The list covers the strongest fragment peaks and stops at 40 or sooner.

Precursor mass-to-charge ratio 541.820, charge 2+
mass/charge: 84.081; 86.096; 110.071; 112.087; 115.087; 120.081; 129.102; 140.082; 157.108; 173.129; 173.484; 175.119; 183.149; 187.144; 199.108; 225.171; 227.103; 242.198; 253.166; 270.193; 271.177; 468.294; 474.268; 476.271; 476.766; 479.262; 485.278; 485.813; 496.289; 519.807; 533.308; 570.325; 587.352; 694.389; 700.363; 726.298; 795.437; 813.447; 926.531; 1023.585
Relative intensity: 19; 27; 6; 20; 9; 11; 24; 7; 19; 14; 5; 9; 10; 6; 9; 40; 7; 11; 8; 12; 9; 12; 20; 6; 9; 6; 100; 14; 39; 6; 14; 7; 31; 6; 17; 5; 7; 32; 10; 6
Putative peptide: RLPEPTTRL (0.99)
Modifications: none
Formula: C47H83N15O14
Backbone bonds with an ion: 6 of 8
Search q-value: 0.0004
Protein: Ribosome biogenesis regulatory protein homolog (RRS1, Q15050)
Residues: 91-99
Observed mass: 1081.625 Da
Fragment annotation: Imm-L/I (86.096); Imm-R-NH3 (112.087); a2 (242.198); b2-NH3 (253.166); b2 (270.193); y2-NH3 (271.177); a4 (468.294); b8^2+ (476.271); b4-NH3 (479.262); b4 (496.289); precursor-NH3^2+ (533.308); y5-NH3 (570.325); y5 (587.352); b6 (694.389); b7 (795.437); y7 (813.447); y8 (926.531)

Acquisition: Source organism: Homo sapiens. Sample details: run type: fraction series; strain: SK-N-MC expressing HLA-A*02:01; material: cells; health: Ewing sarcoma; treatment: interferon gamma; dose: 100 IU/mL; time: 24 h; extract: HLA class I peptides (bb7.2 immunoprecipitation); fraction: 7. No enzymatic digestion preceded the measurement of these peptides. Data were collected with HCD fragmentation on Orbitrap Fusion.